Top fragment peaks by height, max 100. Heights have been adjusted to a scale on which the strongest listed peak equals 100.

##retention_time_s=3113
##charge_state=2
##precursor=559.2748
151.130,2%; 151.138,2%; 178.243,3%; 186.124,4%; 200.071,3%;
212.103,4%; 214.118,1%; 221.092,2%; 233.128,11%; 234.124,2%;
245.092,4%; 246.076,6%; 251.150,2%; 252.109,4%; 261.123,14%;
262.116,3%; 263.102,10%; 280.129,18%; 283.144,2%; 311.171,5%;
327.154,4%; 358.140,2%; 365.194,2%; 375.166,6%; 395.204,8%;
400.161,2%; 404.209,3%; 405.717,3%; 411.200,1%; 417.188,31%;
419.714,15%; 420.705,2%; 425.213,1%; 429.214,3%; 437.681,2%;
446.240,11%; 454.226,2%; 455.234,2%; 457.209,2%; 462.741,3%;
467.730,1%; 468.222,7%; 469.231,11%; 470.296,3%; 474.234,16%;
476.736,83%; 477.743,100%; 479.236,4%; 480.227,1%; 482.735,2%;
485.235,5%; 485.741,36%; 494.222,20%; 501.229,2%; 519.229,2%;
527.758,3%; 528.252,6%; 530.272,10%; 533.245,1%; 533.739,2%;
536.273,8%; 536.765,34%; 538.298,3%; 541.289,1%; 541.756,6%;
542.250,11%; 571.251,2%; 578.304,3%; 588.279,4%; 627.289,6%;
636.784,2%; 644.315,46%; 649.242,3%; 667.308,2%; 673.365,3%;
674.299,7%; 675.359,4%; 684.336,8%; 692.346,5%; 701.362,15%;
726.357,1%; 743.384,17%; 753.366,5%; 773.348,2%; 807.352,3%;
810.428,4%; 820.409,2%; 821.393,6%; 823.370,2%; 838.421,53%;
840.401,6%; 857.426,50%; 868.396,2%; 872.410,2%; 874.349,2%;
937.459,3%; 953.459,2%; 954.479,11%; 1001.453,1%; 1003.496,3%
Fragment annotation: {"280.129": "y2", "417.188": "y3", "530.272": "y4", "644.315": "y5", "743.384": "y6", "857.426": "y7", "429.214": "y7++", "954.479": "y8", "477.743": "y8++", "261.123": "b2", "375.166": "b3", "474.234": "b4", "588.279": "b5", "701.362": "b6", "838.421": "b7", "419.714": "b7++", "476.736": "b8++", "262.116": "y2-H2O", "263.102": "y2-NH3", "400.161": "y3-NH3", "627.289": "y5-NH3", "726.357": "y6-NH3", "840.401": "y7-NH3", "420.705": "y7-NH3++", "937.459": "y8-NH3", "469.231": "y8-NH3++", "358.140": "b3-NH3", "457.209": "b4-NH3", "571.251": "b5-NH3", "684.336": "b6-NH3", "820.409": "b7-H2O", "821.393": "b7-NH3", "411.200": "b7-NH3++", "467.730": "b8-H2O++", "468.222": "b8-NH3++", "233.128": "a2", "446.240": "a4", "673.365": "a6", "810.428": "a7", "186.124": "int(NV-CO)", "212.103": "int(PN)", "214.118": "int(NV)", "251.150": "int(IH)", "252.109": "int(HN)", "311.171": "int(PNV)", "365.194": "int(NIH)", "425.213": "int(PNVN)", "479.236": "int(NIHN)", "538.298": "int(PNVNI)", "675.359": "int(PNVNIH)"}
First choice: YPNVNIHNF
Posterior probability: 99%
Other candidates: -
PTMs: none
Monoisotopic mass: 1116.5352 Da
Mass error: -0.2 ppm
Explained intensity: 72%
Bonds covered: 8 of 8
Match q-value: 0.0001
Protein's organism: Homo sapiens
Residues the ladder does not order: none

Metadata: Species sampled: Homo sapiens. Conditions of this sample: material: CD34-enriched hematopoietic progenitor cells from mobilized blood; clinical group: benign (no hematological malignancy); extract: HLA class I peptides (W6/32 immunoaffinity); method: nano-LC-MS/MS, Orbitrap Fusion Lumos, CID, positive. No protease was used to prepare these peptides. Fragmentation technique: CID.